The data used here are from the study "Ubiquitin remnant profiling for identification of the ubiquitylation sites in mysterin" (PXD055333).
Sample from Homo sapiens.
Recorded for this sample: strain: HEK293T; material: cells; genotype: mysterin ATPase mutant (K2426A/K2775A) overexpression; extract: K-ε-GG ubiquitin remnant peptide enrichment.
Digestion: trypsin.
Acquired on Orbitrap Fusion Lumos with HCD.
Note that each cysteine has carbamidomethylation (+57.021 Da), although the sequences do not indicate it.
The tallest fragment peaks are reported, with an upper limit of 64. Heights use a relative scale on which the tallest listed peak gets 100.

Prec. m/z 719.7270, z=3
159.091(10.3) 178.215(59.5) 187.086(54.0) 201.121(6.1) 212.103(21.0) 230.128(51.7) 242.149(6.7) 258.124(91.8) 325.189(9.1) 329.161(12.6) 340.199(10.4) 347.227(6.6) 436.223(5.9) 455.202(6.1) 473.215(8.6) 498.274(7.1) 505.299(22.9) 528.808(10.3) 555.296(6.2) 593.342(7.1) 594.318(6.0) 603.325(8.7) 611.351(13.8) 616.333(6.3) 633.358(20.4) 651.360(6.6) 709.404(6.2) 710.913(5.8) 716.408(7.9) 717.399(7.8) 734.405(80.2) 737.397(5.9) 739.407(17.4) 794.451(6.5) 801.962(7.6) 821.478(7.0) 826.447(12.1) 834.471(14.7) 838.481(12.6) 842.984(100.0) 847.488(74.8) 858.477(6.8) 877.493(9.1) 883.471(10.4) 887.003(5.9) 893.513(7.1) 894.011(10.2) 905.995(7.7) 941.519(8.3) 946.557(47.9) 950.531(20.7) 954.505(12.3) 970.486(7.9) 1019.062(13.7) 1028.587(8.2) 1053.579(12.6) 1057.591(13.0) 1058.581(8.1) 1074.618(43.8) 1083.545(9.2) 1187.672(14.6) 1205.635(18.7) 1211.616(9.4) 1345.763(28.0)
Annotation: 347.23 = y3, 505.30 = y5, 633.36 = y6, 734.41 = y7, 847.49 = y8, 946.56 = y9, 1074.62 = y10, 1345.76 = y13, 794.45 = y14++, 842.98 = y15++, 950.53 = y18++, 258.12 = b2, 329.16 = b3, 473.22 = b5, 1211.62 = b11, 616.33 = y6-NH3, 1057.59 = y10-NH3, 528.81 = y10-H2O++, 834.47 = y15-NH3++, 877.49 = y16-H2O++, 941.52 = y18-H2O++, 455.20 = b5-H2O, 230.13 = a2, 201.12 = SL internal, 242.15 = IQ internal, 340.20 = PK[GG] internal, 611.35 = PK[GG]GTI internal, 739.41 = PK[GG]GTIQ internal, 159.09 = immonium W
Possible peptides:
* AWAGSPK[GG]GTIQVITQGTSLK [99%]
Mods: a diglycine remnant of ubiquitin on K7
Protein: D-3-phosphoglycerate dehydrogenase (PHGDH, O43175)
Organism: Homo sapiens
Measured neutral mass: 2156.159 Da